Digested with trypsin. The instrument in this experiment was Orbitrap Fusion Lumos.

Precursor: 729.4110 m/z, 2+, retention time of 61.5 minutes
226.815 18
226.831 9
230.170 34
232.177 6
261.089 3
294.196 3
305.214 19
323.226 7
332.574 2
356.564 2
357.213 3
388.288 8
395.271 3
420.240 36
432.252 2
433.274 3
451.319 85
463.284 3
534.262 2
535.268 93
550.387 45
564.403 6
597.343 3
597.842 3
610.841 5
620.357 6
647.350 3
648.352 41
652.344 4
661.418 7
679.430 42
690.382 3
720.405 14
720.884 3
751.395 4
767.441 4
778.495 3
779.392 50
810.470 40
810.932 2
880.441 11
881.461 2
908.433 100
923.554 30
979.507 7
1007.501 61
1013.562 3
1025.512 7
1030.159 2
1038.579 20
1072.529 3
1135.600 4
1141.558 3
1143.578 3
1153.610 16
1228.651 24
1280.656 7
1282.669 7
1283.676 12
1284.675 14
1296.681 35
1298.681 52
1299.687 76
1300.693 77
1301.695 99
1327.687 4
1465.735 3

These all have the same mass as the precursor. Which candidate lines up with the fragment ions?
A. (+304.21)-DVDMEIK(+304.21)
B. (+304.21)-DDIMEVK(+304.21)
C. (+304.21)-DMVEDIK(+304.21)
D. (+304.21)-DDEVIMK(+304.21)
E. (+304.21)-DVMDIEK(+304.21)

It is B, (+304.21)-DDIMEVK(+304.21).

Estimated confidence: very strong, 99%
Explained peaks: y1 = 451.32, y2 = 550.39, y3 = 679.43, y4 = 810.47, y5 = 923.55, y6 = 1038.58, b1 = 420.24, b2 = 535.27, b3 = 648.35, b4 = 779.39, b5 = 908.43, b6 = 1007.50, y3-H2O = 661.42, a3 = 620.36, a4 = 751.40, a5 = 880.44, a6 = 979.51, parent-H2O^2 = 720.41, internal ME = 261.09, cleaved tag = 305.21